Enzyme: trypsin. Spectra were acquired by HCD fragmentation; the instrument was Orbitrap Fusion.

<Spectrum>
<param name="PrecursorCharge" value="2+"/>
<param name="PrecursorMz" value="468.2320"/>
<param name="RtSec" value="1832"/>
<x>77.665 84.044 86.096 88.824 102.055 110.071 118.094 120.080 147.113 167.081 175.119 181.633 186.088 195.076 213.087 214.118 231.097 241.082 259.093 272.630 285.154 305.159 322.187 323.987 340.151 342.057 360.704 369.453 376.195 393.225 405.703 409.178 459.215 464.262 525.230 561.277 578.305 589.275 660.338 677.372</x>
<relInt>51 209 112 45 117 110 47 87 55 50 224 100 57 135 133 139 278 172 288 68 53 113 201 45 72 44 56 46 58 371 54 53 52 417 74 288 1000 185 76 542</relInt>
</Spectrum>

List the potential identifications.
EEVNAAFR
Estimated probability: 99%
Could also be: none in contention

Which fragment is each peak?
84.044 = immonium E-18, 102.055 = a1, 120.080 = immonium F, 175.119 = y1, 186.088 = int NA, 214.118 = int VN, 231.097 = a2, 241.082 = b2-18, 259.093 = b2, 285.154 = int VNA, 305.159 = y2-17, 322.187 = y2, 340.151 = b3-18, 376.195 = y3-17, 393.225 = y3, 464.262 = y4, 525.230 = b5-18, 561.277 = y5-17, 578.305 = y5, 677.372 = y6